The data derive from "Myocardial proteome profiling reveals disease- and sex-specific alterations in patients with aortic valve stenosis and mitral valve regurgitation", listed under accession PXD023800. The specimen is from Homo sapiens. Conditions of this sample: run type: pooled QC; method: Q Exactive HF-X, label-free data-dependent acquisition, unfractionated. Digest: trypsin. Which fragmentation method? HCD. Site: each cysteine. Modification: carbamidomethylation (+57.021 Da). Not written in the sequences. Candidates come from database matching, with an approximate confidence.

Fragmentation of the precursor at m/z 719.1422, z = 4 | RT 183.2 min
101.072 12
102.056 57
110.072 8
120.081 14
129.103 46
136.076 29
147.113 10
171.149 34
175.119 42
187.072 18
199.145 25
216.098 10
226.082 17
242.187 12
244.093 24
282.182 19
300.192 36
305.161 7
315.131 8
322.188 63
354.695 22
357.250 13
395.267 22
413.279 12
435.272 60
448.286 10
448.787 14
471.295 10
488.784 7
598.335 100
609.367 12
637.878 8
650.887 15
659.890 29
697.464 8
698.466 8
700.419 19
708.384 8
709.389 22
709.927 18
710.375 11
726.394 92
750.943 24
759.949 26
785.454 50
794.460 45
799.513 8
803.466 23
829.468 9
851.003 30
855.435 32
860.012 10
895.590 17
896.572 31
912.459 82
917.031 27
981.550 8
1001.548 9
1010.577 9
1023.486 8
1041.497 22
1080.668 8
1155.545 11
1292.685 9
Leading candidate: VVTLKPTVLEHTVTSLNEGEQYLFR
Conf.: very strong, 99%
Formula: C130H209N33O40 | Monoisotopic mass: 2872.5335 Da | Error: +2.2 ppm | Bonds covered: 17 of 24 | Neutral mass: 2872.540 Da | Residues the ladder does not order: K5-E10, V13-T14
Peak assignments:
101.072 12 Imm-Q
102.056 57 Imm-E
110.072 8 Imm-H
120.081 14 Imm-F
129.103 46 ?
136.076 29 Imm-Y
147.113 10 ?
171.149 34 a2
175.119 42 y1
187.072 18 internal EG
199.145 25 b2
216.098 10 internal NE-CO
226.082 17 internal NE-H2O
242.187 12 internal LK
244.093 24 internal NE
282.182 19 b3-H2O
300.192 36 b3
305.161 7 y2-NH3
315.131 8 internal GEQ
322.188 63 y2
354.695 22 ?
357.250 13 ?
395.267 22 b4-H2O
413.279 12 b4
435.272 60 y3
448.286 10 ?
448.787 14 ?
471.295 10 ?
488.784 7 ?
598.335 100 y4
609.367 12 b11 2+
637.878 8 ?
650.887 15 b12-H2O 2+
659.890 29 b12 2+
697.464 8 ?
698.466 8 ?
700.419 19 b13-H2O 2+
708.384 8 ?
709.389 22 ?
709.927 18 ?
710.375 11 ?
726.394 92 y5
750.943 24 b14-H2O 2+
759.949 26 b14 2+
785.454 50 ?
794.460 45 b15-H2O 2+
799.513 8 ?
803.466 23 b15 2+
829.468 9 ?
851.003 30 b16-H2O 2+
855.435 32 y6
860.012 10 b16 2+
895.590 17 ?
896.572 31 ?
912.459 82 y7
917.031 27 b17 2+
981.550 8 b18 2+
1001.548 9 b19-NH3 2+
1010.577 9 ?
1023.486 8 y8-H2O
1041.497 22 y8
1080.668 8 b10
1155.545 11 y9
1292.685 9 ?